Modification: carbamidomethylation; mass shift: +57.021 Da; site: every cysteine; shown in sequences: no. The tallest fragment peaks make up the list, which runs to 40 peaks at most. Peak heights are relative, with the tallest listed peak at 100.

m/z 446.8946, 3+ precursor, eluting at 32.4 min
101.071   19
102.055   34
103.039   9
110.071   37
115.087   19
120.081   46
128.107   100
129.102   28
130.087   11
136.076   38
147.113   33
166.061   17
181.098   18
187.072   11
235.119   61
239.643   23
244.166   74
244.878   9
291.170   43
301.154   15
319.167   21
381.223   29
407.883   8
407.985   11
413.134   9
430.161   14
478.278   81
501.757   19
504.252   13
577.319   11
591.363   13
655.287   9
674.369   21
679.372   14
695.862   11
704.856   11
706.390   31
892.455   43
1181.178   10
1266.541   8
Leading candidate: (+42.01)-IYQGEDLPHPK
P(correct): 0.99
Mods: acetylation on the N-terminus
Formula: C61H91N15O19
Theoretical neutral mass: 1337.6616 Da
Mass error: +0.3 ppm
Backbone bonds with an ion: 9 of 10
Organism: Homo sapiens
Neutral mass: 1337.662 Da
Order not shown by the fragments: I1-Y2
Peak identities:
| m/z | ion |
|---|---|
| 128.107 | a1 |
| 478.278 | y4 |
| 244.166 | y2 |
| 235.119 | int PH |
| 291.170 | a2 |
| 892.455 | y8 |
| 136.076 | Imm-Y |
| 110.071 | Imm-H |
| 102.055 | Imm-E |
| 147.113 | y1 |
| 706.390 | y6 |
| 381.223 | y3 |
| 129.102 | y1-H2O |
| 239.643 | y4²⁺ |
| 319.167 | b2 |
| 501.757 | y9-H2O²⁺ |
| 101.071 | Imm-Q |
| 301.154 | b2-H2O |
| 430.161 | int QGED |
| 591.363 | y5 |
| 504.252 | b4 |
| 187.072 | int GE |
| 130.087 | y1-NH3 |

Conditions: Source organism: Homo sapiens. Digestion of the proteins employed trypsin. Frag. method: HCD.